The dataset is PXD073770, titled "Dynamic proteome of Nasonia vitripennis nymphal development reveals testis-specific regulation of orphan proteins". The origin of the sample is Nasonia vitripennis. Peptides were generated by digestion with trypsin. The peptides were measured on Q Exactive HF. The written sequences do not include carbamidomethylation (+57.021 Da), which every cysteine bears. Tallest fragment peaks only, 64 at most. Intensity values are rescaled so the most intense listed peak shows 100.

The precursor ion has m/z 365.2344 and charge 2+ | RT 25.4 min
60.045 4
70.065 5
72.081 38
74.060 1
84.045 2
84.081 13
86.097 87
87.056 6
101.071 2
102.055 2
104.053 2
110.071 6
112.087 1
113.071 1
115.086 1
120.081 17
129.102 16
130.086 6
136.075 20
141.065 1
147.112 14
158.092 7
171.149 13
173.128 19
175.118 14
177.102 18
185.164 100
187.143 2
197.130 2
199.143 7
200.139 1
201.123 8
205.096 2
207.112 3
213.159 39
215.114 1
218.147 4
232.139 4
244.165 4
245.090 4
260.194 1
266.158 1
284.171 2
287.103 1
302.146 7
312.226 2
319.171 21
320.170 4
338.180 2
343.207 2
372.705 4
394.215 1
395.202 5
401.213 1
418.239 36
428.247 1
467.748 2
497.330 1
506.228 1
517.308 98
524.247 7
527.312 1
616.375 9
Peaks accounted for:
60.045,imm. S
72.081,imm. V
86.097,imm. L/I
112.087,imm. R-NH3
158.092,y1-NH3
171.149,int. VV-CO
175.118,y1
185.164,a2
199.143,int. VV
213.159,b2
215.114,y2-NH3
232.139,y2
302.146,y3-NH3
312.226,b3
319.171,y3
401.213,y4-NH3
418.239,y4
517.308,y5
616.375,y6
Call: LVVVSGR - very high
PTMs: none | Elemental formula: C32H60N10O9 | Explained intensity: 69% | Source protein: Uncharacterized protein (A0A7M7H5T0) | Location: 429-435 | Protein's organism: Nasonia vitripennis | Measured neutral mass: 728.454 Da | Residues whose order the peaks leave open: none